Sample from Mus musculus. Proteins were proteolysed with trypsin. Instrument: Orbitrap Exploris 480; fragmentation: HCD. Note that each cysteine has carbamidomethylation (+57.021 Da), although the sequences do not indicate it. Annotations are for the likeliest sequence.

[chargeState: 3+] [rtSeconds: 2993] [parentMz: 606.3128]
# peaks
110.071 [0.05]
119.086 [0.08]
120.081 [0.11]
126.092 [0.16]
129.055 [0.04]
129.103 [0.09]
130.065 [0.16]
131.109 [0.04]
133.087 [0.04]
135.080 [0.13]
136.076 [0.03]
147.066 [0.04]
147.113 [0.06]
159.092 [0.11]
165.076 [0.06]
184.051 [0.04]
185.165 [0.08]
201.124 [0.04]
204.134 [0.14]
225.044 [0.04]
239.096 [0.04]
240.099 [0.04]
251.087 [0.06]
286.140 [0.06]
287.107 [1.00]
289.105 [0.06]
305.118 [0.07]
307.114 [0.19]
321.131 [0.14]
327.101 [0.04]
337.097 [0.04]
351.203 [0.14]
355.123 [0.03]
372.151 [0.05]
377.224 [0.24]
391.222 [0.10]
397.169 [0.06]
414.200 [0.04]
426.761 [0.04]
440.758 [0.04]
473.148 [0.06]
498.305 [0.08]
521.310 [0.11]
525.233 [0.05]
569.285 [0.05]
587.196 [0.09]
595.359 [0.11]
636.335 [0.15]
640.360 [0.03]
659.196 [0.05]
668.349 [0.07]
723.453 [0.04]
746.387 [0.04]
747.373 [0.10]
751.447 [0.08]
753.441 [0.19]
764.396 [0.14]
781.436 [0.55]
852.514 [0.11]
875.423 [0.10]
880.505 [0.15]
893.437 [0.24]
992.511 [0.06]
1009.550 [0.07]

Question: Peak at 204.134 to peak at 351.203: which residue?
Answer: The interval measures 147.069 and matches phenylalanine (F), residue mass 147.068.

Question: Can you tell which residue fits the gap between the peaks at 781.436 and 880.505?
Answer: The gap is 99.069, which matches valine (V), residue mass 99.068.

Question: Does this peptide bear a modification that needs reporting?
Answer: Yes. Mods: malonylation on K11.

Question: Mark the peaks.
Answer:
147.113,y1
204.134,y2
351.203,y3
498.305,b4
595.359,b5
781.436,b6
391.222,b6(2+)
880.505,b7
440.758,b7(2+)
1009.550,b8
129.103,y1-H2O
185.165,a2
753.441,a6
852.514,a7
569.285,internal REPW
120.081,imm F
159.092,imm W

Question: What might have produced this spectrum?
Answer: IVREPWVEQDK(mal)FGK (almost certain)

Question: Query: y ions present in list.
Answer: y1, y2 and y3.

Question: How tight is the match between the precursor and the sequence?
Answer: The error is +0.6 ppm, given a calculated m/z of 606.3125.